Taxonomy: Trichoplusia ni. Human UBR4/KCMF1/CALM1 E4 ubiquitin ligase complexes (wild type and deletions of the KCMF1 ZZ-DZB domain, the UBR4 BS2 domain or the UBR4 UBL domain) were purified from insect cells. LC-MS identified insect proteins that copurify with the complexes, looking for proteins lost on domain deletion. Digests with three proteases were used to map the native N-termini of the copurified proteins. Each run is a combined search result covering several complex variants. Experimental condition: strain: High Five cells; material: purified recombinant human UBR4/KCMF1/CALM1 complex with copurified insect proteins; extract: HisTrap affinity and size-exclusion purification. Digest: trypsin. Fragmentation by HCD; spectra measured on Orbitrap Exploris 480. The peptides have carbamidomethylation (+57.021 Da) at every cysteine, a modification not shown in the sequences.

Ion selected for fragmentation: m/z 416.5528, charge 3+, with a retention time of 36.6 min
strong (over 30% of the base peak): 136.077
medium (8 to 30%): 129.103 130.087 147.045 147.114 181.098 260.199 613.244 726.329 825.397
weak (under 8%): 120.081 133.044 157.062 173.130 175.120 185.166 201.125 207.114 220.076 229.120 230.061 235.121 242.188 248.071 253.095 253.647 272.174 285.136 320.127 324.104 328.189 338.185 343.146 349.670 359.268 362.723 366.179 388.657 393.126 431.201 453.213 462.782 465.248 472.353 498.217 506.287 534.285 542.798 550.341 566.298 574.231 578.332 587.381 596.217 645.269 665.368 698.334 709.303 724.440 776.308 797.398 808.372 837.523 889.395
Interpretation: YCSLHDIVIK
Reliability: firm, 99%
Lower-ranked matches: none
Precursor error: -1.1 ppm
Matched intensity: 71%
Bonds covered: 9 of 9
Protein: Proteasome activator complex subunit 3 isoform X1 (LOC113498463, A0A7E5W0X8)
Position in protein: 225-234
Species: Trichoplusia ni
Stretches of unproven order: none
Peak labels: y_1 147.11, y_2 260.20, y_3 359.27, y_4 472.35, y_5 587.38, y_6 724.44, y_6++ 362.72, y_7 837.52, y_8++ 462.78, y_9++ 542.80, b_2 324.10, b_6 776.31, b_6++ 388.66, b_7 889.40, y_1-H2O 129.10, y_1-NH3 130.09, y_2-H2O 242.19, y_9-NH3++ 534.29, b_3-H2O 393.13, int SL-CO 173.13, int SL 201.13, int CS-CO 220.08, int DI 229.12, int CS-H2O 230.06, int CS 248.07, int HD 253.10, int DIV 328.19, int SLH 338.19, int LHD 366.18, int SLHD 453.21, int HDIV 465.25, int CSLH 498.22, immonium C(cam) 133.04, immonium Y 136.08